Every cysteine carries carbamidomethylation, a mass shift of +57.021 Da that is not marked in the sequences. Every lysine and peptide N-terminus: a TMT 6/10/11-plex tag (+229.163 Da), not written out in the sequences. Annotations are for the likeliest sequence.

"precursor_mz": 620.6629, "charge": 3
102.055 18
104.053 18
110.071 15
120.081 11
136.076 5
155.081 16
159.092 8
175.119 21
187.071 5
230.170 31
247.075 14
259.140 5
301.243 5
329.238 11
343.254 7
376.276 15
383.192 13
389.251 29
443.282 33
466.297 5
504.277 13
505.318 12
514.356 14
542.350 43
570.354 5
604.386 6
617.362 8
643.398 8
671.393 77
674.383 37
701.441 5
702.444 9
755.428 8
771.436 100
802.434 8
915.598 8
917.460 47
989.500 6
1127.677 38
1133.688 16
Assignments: y1 = 175.119, y3 = 389.251, y4 = 504.277, y5 = 617.362, y6 = 674.383, y7 = 771.436, b1 = 329.238, b2 = 443.282, b3 = 542.350, b4 = 671.393, b5 = 802.434, b6 = 917.460, y2-NH3 = 259.140, a1 = 301.243, a3 = 514.356, a4 = 643.398, internal-PG = 155.081, internal-DA = 187.071, internal-MD = 247.075, internal-PGID = 383.192, imm E = 102.055, imm M = 104.053, tag ion = 230.170
Hits:
1. VNVEMDATPGIDLTR (confident, 99%)
Mods: only the fixed ones; Calculated mass: 1858.9662 Da; Backbone bonds with an ion: 12 of 14; Protein match: Keratin, type I cytoskeletal 13 (KRT13, P13646); Protein's organism: Homo sapiens; Precursor neutral mass: 1858.967 Da; Termini: one end was not made by the enzyme; Residues the ladder does not order: A7-T8, L13-T14

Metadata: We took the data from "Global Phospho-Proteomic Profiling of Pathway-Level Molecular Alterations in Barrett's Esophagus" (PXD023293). Sample species: Homo sapiens. Experimental condition: material: esophageal biopsy; multiplexed: Barrett's esophagus, paired adjacent normal and non-Barrett's control biopsies. The protein sample was treated with trypsin for digestion. Source instrument: Q Exactive HF-X. Note that fragments of known charge are reported as if singly charged.